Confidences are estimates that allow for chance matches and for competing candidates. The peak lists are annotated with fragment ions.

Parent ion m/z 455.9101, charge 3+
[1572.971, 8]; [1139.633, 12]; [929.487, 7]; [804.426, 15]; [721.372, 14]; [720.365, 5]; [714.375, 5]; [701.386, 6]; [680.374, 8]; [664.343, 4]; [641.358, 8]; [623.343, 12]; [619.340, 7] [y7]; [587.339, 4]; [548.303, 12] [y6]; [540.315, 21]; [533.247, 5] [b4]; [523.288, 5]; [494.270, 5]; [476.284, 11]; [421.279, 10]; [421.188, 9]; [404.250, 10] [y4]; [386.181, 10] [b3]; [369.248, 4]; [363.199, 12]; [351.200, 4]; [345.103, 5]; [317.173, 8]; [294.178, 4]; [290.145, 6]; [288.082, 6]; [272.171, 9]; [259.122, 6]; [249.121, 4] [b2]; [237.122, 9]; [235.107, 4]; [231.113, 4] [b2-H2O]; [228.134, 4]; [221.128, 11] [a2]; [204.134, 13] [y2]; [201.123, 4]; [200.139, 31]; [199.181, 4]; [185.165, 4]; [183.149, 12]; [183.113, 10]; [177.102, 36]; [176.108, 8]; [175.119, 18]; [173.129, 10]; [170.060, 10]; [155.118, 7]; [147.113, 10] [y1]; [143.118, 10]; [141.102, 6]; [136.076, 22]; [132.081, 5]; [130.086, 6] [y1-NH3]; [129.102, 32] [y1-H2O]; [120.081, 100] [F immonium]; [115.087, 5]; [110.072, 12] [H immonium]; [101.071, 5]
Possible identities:
* FTHFLTAGSSIGK: high
PTMs: none
Monoisotopic mass: 1364.7089 Da
Precursor mass error: -0.3 ppm
Matched intensity: 34%
Bond coverage: 8 of 12
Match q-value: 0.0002
Protein: Probable electron transfer flavoprotein subunit alpha (CAALFM_C604560WA, A0A1D8PQF9)
Residues: 102-114
Organism: Candida albicans
Observed mass: 1364.708 Da

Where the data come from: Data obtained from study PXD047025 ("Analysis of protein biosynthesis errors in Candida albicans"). Material from Candida albicans was analysed. Proteolytic enzyme: trypsin. Acquired on Q Exactive.